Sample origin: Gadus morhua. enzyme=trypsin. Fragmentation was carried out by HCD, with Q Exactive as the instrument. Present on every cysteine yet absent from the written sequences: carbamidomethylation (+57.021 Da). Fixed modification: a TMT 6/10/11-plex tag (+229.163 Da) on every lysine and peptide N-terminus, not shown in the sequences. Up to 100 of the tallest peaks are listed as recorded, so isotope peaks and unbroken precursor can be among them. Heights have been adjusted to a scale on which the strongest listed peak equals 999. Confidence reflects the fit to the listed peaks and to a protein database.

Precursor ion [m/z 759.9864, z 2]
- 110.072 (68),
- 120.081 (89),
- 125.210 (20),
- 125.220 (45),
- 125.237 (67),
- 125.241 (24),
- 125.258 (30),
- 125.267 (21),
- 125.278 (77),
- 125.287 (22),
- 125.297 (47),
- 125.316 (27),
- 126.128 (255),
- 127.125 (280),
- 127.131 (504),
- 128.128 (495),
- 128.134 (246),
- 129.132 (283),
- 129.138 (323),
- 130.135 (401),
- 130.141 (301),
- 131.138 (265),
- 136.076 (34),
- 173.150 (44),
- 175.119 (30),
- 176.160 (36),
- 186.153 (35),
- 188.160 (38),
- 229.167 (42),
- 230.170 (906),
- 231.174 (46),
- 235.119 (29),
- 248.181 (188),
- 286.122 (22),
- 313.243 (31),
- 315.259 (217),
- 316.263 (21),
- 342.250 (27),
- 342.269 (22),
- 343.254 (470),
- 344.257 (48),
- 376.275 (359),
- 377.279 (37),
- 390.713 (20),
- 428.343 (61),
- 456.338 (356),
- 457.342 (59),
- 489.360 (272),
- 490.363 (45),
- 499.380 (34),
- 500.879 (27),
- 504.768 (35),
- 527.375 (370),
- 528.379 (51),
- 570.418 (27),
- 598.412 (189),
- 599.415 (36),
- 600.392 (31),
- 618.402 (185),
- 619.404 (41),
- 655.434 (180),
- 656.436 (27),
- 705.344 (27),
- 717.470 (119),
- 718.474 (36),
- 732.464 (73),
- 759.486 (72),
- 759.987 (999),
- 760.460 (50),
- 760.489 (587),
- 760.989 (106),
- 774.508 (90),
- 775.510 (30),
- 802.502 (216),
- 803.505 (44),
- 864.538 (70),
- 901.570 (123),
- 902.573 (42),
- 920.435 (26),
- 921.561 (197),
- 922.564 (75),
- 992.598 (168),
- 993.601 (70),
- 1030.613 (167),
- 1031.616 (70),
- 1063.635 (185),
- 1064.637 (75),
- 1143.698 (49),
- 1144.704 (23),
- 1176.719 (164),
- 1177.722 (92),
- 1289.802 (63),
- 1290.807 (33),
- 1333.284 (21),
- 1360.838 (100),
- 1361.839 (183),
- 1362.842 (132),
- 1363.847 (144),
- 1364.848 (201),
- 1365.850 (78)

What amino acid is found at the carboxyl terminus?
Lysine [K].

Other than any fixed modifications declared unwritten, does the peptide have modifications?
No reportable modification.

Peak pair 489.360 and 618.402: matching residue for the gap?
The observed gap, 129.042, agrees with the residue mass of glutamate (E), 129.043.

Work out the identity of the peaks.
y1 +K (376.275), y2 +L (489.360), y3 +E (618.402), y4 +V (717.470), y5 +F (864.538), y6 +G (921.561), y7 +A (992.598), y8 +A (1063.635), y9 +L (1176.719), b1 +L (343.254), b2 +L (456.338), b3 +A (527.375), b4 +A (598.412), b5 +G (655.434), b6 +F (802.502), b7 +V (901.570), b8 +E (1030.613), b9 +L (1143.698), y3-H2O (600.392), a1 (315.259), a2 (428.343), a3 (499.380), a4 (570.418), a6 (774.508), p^2 (759.987), immonium F (120.081), tag ion (230.170), reporter (126.128), reporter (127.125), reporter (127.131), reporter (128.128), reporter (128.134), reporter (129.132), reporter (129.138), reporter (130.135), reporter (130.141), reporter (131.138), tag ion iso1 (231.174), a1 iso1 (316.263), b1 iso1 (344.257), y1 iso1 (377.279), b2 iso1 (457.342), y2 iso1 (490.363), b3 iso1 (528.379), b4 iso1 (599.415), y3 iso1 (619.404), b5 iso1 (656.436), y4 iso1 (718.474), p^2 iso1 (760.489), p^2 iso2 (760.989), a6 iso1 (775.510), b6 iso1 (803.505), b7 iso1 (902.573), y6 iso1 (922.564), y7 iso1 (993.601), b8 iso1 (1031.616), y8 iso1 (1064.637), b9 iso1 (1144.704), y9 iso1 (1177.722)

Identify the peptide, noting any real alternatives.
  LLAAGFVELK	firm, 99%

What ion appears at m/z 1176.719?
The peak at m/z 1176.719 is the ion y9, which here means the last 9 residues (LAAGFVELK), charge 1+.

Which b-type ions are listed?
b1, b2, b3, b4, b5, b6, b7, b8 and b9.

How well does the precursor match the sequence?
Against the calculated m/z of 759.9866, the error is -0.3 ppm.